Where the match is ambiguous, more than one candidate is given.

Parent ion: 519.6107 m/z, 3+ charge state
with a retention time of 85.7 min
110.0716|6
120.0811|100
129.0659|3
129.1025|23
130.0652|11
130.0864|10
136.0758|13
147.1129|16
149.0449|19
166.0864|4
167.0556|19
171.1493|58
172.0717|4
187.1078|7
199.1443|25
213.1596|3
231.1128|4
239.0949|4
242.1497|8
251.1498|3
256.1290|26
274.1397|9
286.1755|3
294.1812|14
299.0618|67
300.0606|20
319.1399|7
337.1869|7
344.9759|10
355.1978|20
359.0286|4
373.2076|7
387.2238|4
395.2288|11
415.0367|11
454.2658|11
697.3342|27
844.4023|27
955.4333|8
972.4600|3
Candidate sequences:
#1 VVSSVLQFGNMTFK (prob. 99%)
Mods: none
Molecular formula: C71H113N17O20S
Precursor error: +2.2 ppm
Explained intensity: 68%
Bond coverage: 9 of 13
Observed mass: 1555.810 Da
Stretches of unproven order: V5-L6, G9-M11
Annotation:
mz,ion
120.08,imm. F
129.10,y1-H2O
130.09,y1-NH3
147.11,y1
171.15,a2
172.07,internal GN
187.11,internal VS
199.14,b2
213.16,internal VL
242.15,internal LQ
256.13,internal VSS-H2O
274.14,internal VSS
286.18,b3
294.18,y2
319.14,internal FGN
355.20,b4-H2O
373.21,b4
387.22,internal SSVL
395.23,y3
454.27,b5-H2O
697.33,y6
844.40,y7
955.43,y8-NH3
972.46,y8

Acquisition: Protease for the digest: trypsin. What were the spectra measured on? Q Exactive.